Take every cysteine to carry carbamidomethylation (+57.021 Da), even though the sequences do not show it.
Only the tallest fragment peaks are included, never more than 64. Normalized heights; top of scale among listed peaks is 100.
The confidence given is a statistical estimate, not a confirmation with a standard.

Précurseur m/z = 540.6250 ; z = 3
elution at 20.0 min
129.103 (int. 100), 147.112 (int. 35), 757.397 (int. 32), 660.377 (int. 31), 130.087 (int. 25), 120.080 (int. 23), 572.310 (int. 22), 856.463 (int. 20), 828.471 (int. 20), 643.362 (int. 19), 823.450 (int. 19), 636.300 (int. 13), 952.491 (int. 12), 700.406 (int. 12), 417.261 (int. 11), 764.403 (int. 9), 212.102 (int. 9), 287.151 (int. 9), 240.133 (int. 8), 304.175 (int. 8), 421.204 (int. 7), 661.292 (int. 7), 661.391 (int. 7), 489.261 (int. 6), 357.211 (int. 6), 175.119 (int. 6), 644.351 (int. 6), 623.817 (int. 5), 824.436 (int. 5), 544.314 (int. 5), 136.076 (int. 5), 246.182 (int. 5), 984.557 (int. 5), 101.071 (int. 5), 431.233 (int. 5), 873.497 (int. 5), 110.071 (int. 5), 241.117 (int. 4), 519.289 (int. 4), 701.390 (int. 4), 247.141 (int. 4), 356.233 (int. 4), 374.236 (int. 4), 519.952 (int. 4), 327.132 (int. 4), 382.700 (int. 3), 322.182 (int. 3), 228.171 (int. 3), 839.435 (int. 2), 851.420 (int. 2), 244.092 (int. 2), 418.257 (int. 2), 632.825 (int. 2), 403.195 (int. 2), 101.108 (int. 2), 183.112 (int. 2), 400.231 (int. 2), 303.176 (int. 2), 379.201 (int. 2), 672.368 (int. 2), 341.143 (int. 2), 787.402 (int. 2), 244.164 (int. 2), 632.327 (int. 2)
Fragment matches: 101.071: Imm-Q, 101.108: Imm-K, 120.080: Imm-F, 129.103: y_1-18, 130.087: y_1-17, 147.112: y_1, 228.171: y_2-18, 244.092: internal EN, 246.182: y_2, 287.151: b_2-17, 304.175: b_2, 322.182: b_5^2, 341.143: internal PEN, 357.211: y_3-17, 374.236: y_3, 379.201: b_6^2, 382.700: y_6^2, 400.231: b_3-17, 417.261: b_3, 489.261: y_4, 519.289: parent-64^3, 623.817: b_10^2, 636.300: y_5, 643.362: b_5, 757.397: b_6, 764.403: y_6, 828.471: a_7, 839.435: b_7-17, 856.463: b_7, 984.557: b_8
Best match: FRLPENVKM[Oxidation]DQVK, 99%
PTMs: oxidation on M9 | Chemical formula: C71H118N20O21S | Monoisotopic mass: 1618.8501 Da | Backbone bonds with an ion: 10 of 12 | Observed mass: 1618.853 Da

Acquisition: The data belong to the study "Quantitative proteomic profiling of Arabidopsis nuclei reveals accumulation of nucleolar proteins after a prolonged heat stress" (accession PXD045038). The material is from Arabidopsis thaliana. Sample details: strain: Col-0; material: seedling nuclei; time: 15-day-old seedlings; medium: MS medium with 1% sucrose; extract: nuclear protein extract. Enzyme used for proteolysis: trypsin. Instrument | Q Exactive Plus.